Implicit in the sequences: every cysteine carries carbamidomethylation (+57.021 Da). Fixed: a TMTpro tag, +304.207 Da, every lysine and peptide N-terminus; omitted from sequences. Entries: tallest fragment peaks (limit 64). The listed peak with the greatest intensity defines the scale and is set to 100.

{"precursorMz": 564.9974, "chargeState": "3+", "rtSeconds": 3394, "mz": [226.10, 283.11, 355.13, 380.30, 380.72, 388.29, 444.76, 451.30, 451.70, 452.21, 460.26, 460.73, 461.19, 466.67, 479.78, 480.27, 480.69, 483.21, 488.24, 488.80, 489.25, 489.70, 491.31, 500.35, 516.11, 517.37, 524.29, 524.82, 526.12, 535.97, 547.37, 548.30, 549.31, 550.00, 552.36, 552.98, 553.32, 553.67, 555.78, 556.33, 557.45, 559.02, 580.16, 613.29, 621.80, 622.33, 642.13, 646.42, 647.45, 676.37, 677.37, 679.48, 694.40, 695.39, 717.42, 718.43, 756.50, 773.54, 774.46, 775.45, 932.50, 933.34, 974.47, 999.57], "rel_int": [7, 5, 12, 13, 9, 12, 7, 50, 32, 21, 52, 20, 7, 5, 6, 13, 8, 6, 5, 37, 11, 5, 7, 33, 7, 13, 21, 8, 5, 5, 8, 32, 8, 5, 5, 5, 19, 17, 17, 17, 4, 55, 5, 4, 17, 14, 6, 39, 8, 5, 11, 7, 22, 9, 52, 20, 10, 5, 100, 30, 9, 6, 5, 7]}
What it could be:
1) LVEAGPQENK (99%)
Chemical formula: C62[13C]14H127N15[15N]4O23
Theoretical neutral mass: 1691.9703 Da
Precursor error: +0.0 ppm
Intensity explained: 65%
Identified fragments: y(1) 451.30, y(5)^2 460.26, y(6)-H2O^2 479.78, y(6)^2 488.80, b(7)-H2O^2 491.31, b(7)^2 500.35, b(2) 517.37, y(7)^2 524.29, y(2)-H2O 547.37, y(2)-NH3 548.30, y(2)-NH3 iso1 549.31, b(8)-H2O^2 555.78, p-H2O^3 559.02, b(9)^2 621.80, b(3) 646.42, b(3) iso1 647.45, y(3)-H2O 676.37, y(3)-NH3 677.37, y(3) 694.40, y(3) iso1 695.39, b(4) 717.42, b(4) iso1 718.43, b(5)-H2O 756.50, b(5) 774.46, b(5) iso1 775.45, b(7) 999.57

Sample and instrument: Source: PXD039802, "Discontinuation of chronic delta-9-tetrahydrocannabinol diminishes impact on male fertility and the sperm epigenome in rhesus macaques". Species sampled: Macaca mulatta. Experimental condition: run type: fraction series; material: seminal fluid; mixed conditions: pre-THC, moderate THC, heavy THC and post-discontinuation samples plus pooled reference. Proteolysis was carried out with trypsin. Acquired on Orbitrap Fusion. Fragment tolerance: 0.5 m/z.